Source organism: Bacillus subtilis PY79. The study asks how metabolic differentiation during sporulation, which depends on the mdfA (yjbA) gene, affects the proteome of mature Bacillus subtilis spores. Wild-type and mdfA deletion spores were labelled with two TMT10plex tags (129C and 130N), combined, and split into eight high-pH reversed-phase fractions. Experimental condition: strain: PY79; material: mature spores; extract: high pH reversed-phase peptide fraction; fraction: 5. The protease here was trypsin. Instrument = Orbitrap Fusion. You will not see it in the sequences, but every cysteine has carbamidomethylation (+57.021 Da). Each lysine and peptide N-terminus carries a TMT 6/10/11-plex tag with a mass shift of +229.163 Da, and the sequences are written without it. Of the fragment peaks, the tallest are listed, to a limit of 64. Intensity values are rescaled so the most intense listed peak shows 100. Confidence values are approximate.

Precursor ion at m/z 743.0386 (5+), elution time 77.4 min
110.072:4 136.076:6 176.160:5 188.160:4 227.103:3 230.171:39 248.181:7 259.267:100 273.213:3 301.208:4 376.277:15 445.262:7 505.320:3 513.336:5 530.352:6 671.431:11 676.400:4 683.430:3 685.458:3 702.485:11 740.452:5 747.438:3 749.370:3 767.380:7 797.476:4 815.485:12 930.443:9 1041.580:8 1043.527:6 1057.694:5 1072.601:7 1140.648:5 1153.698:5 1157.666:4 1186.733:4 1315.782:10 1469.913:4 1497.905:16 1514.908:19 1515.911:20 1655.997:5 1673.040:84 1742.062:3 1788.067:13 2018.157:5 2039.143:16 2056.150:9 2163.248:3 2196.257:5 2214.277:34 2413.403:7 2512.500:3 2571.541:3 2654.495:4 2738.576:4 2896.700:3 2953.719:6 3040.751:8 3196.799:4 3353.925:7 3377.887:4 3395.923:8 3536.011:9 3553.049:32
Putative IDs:
#1 ASGLLSGPEVKPVTEN[+0.9840]KEELIEAVRK (98%)
Monoisotopic mass: 3710.1641 Da; Precursor mass error: -2.0 ppm; Backbone bonds with an ion: 16 of 25; Source protein: 6-phosphogluconate dehydrogenase, NADP(+)-dependent, decarboxylating (gndA, P80859); Location: 299-324; Species: Bacillus subtilis; Neutral mass: 3710.157 Da; Order taken from the database: S2-G3, P8-E9, P12-V13, T14-E15, L20-E22, A23-R25
Peak annotations: y1 376.277, y4 702.485, y7 1057.694, y8 1186.733, y9 1315.782, y10 1673.040, y11 1788.067, y13 2018.157, y15 2214.277, y16 2571.541, y19 2896.700, y20 2953.719, y21 3040.751, b1 301.208, b3 445.262, b5 671.431, b7 815.485, b9 1041.580, b10 1140.648, b11 1497.905, b16 2039.143, b19 2654.495, y4-NH3 685.458, y15-H2O 2196.257, b6-H2O 740.452, b7-H2O 797.476, a1 273.213, a11 1469.913, int(PE) 227.103, int(PEVK) 683.430, whole tag 230.171